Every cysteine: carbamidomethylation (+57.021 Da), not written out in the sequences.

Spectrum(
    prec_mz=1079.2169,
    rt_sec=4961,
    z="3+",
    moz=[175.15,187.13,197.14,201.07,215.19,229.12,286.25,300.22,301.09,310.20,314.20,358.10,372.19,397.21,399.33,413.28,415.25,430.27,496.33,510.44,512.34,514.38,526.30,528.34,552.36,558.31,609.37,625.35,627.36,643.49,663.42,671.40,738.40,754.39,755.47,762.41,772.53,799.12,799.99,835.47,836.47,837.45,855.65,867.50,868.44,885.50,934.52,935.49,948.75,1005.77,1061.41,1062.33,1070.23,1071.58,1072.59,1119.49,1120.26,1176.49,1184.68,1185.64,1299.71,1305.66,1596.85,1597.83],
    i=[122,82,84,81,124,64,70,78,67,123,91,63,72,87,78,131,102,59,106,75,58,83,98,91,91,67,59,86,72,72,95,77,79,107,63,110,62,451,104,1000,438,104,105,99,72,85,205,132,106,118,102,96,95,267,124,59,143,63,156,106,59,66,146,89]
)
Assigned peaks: 175.15 [y1] | 187.13 [a2] | 197.14 [b2-H2O] | 215.19 [b2] | 300.22 [a3] | 310.20 [b3-H2O] | 314.20 [b6^2] | 372.19 [y3-NH3] | 399.33 [b4] | 510.44 [b5-H2O] | 528.34 [b5] | 552.36 [y4] | 609.37 [b6-H2O] | 627.36 [b6] | 799.12 [y14^2] | 835.47 [y7] | 836.47 [y7 isotope] | 855.65 [y15^2] | 867.50 [b8-H2O] | 885.50 [b8] | 934.52 [y8] | 935.49 [y8 isotope] | 948.75 [y17^2] | 1005.77 [y18^2] | 1070.23 [y19^2] | 1071.58 [y9] | 1072.59 [y9 isotope] | 1119.49 [y20^2] | 1184.68 [y10] | 1185.64 [y10 isotope] | 1299.71 [y11] | 1596.85 [y14] | 1597.83 [y14 isotope]
Candidate: ITIAEVEEIVENGEIPAEDIHVPSVYVDR (confidence 0.99)
Theoretical neutral mass: 3234.6296 Da
Precursor mass error: -0.2 ppm
Bond coverage: 18 of 28
Precursor neutral mass: 3234.629 Da
Order not fixed by the main ion series: I1-T2, I3-A4, G13-E14, P16-E18, P23-V25, Y26-D28

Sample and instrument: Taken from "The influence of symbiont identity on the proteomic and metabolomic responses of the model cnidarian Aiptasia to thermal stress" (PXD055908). In terms of species, the sample is from Exaiptasia diaphana. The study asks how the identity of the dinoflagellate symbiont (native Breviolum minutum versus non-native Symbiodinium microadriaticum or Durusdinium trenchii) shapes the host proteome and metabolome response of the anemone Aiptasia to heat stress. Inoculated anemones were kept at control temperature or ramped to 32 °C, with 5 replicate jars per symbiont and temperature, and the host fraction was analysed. Protease used: trypsin. Spectra were acquired by HCD fragmentation; the instrument was Orbitrap Fusion Lumos. Fragments were measured at unit resolution, so match them within 0.5 m/z.